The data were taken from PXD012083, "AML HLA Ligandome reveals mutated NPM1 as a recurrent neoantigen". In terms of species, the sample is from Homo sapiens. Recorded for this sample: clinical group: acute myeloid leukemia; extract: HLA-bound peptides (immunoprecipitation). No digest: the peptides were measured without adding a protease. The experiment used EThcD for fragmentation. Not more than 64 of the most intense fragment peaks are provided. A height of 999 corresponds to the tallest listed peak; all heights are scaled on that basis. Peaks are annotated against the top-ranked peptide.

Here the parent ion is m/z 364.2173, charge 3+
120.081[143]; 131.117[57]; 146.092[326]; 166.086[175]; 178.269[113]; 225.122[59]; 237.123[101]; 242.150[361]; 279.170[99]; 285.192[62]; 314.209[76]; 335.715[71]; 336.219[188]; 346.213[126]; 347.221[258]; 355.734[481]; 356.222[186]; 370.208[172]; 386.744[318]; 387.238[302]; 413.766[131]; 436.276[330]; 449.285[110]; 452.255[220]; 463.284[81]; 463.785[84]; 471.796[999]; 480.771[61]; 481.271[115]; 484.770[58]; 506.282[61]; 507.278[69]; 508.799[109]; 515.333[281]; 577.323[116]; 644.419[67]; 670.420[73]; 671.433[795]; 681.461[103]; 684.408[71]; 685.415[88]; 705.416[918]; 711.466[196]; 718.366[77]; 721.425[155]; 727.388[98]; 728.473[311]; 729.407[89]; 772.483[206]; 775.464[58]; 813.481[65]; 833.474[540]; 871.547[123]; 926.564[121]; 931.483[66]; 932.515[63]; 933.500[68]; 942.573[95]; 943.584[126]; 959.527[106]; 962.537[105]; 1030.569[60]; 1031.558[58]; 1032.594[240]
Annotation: 120.081 is F immonium | 131.117 is c1 | 166.086 is y1 | 225.122 is b2-NH3 | 237.123 is y2 | 242.150 is b2 | 336.219 is c5(2+) | 370.208 is b3 | 386.744 is c6(2+) | 387.238 is c3 | 436.276 is c7(2+) | 463.284 is b8(2+) | 463.785 is b8(2+)+i | 471.796 is c8(2+) | 480.771 is y8-NH3(2+) | 481.271 is z8(2+) | 515.333 is c4 | 577.323 is z5 | 670.420 is c5-H | 671.433 is c5 | 705.416 is z6 | 772.483 is c6 | 833.474 is z7 | 871.547 is c7 | 962.537 is z8+H
Best hit: IQQKRTVAF, probability 99%
Monoisotopic mass: 1089.6295 Da | Matched intensity: 58% | Cleavages seen: 8 of 8 | Organism: Homo sapiens | Neutral mass: 1089.630 Da | Residues whose order the peaks leave open: none